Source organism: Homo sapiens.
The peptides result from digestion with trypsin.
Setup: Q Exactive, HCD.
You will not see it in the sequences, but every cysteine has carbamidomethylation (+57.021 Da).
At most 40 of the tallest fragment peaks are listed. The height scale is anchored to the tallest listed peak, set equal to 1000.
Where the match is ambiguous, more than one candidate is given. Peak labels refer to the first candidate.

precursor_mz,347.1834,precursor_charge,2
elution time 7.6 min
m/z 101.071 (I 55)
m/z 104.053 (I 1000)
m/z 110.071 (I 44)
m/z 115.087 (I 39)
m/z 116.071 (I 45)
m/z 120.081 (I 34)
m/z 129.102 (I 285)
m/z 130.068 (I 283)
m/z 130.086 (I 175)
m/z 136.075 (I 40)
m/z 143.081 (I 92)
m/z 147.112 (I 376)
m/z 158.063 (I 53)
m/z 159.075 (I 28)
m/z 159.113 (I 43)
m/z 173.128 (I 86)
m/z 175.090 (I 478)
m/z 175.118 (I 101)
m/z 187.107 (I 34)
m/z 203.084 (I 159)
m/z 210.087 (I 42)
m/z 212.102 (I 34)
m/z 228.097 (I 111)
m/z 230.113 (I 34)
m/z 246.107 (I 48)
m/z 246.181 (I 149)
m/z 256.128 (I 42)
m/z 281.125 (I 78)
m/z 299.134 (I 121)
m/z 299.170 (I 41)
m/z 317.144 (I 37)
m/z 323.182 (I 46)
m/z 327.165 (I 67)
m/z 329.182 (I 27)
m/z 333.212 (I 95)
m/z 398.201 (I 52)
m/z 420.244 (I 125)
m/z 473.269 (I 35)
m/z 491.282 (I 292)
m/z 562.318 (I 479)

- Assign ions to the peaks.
  104.053 imm. M
115.087 internal AA-CO
129.102 y(1)-H2O
130.086 y(1)-NH3
143.081 internal AA
147.112 y(1)
159.075 internal AS
159.113 internal SV-CO
175.090 a(2)
187.107 internal SV
203.084 b(2)
212.102 internal AAS-H2O
228.097 internal ASS-H2O
230.113 internal AAS
246.107 internal ASS
246.181 y(2)
317.144 internal AASS
333.212 y(3)
420.244 y(4)
473.269 y(5)-H2O
491.282 y(5)
562.318 y(6)

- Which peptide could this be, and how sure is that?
  #1 MAASSVK, high, 99%

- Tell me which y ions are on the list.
  y1, y2, y3, y4, y5 and y6.

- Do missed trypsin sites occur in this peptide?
  Count: 0.